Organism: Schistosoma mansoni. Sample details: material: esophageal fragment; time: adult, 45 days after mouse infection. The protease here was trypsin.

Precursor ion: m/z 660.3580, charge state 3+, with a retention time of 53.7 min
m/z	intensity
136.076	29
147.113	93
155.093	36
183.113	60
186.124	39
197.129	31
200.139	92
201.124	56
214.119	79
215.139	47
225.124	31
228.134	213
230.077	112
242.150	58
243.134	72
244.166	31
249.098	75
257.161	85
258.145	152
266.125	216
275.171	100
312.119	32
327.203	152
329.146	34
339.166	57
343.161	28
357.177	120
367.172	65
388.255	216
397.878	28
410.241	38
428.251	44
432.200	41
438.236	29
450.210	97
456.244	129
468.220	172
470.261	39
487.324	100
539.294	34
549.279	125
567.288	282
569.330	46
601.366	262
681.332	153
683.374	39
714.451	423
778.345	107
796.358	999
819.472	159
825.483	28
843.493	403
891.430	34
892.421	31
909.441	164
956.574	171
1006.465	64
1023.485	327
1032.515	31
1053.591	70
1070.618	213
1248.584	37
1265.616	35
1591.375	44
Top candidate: HQTTVNDLNLEINVLQK
Posterior probability: 99%
Modified residues: none
Error: +1.9 ppm
Cleavages seen: 15 of 16
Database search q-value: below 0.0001
Protein: Paramyosin (A0A3Q0KEE5)
Protein positions: 115-131
Residues the ladder does not order: H1-Q2
Fragment annotation: [(147.113, "y1+ +K"), (275.171, "y2+ +Q"), (388.255, "y3+ +L"), (487.324, "y4+ +V"), (244.166, "y4++"), (601.366, "y5+ +N"), (714.451, "y6+ +I"), (843.493, "y7+ +E"), (956.574, "y8+ +L"), (1070.618, "y9+ +N"), (266.125, "b2+ +HQ"), (367.172, "b3+ +T"), (468.220, "b4+ +T"), (567.288, "b5+ +V"), (681.332, "b6+ +N"), (796.358, "b7+ +D"), (909.441, "b8+ +L"), (1023.485, "b9+ +N"), (1265.616, "b11+ +LE"), (257.161, "y2-H2O+"), (258.145, "y2-NH3+"), (825.483, "y7-H2O+"), (1053.591, "y9-NH3+"), (249.098, "b2-NH3+"), (450.210, "b4-H2O+"), (549.279, "b5-H2O+"), (778.345, "b7-H2O+"), (891.430, "b8-H2O+"), (892.421, "b8-NH3+"), (1006.465, "b9-NH3+"), (1248.584, "b11-NH3+"), (539.294, "a5+"), (183.113, "int. TV-H2O"), (186.124, "int. VN-CO"), (200.139, "int. LN-CO"), (201.124, "int. TV"), (214.119, "int. VN"), (215.139, "int. LE-CO"), (225.124, "int. LE-H2O"), (228.134, "int. LN"), (230.077, "int. ND"), (242.150, "int. LQ"), (243.134, "int. LE"), (327.203, "int. INV"), (329.146, "int. VND"), (339.166, "int. NLE-H2O"), (343.161, "int. NDL"), (357.177, "int. NLE"), (456.244, "int. DLNL"), (470.261, "int. LNLE")]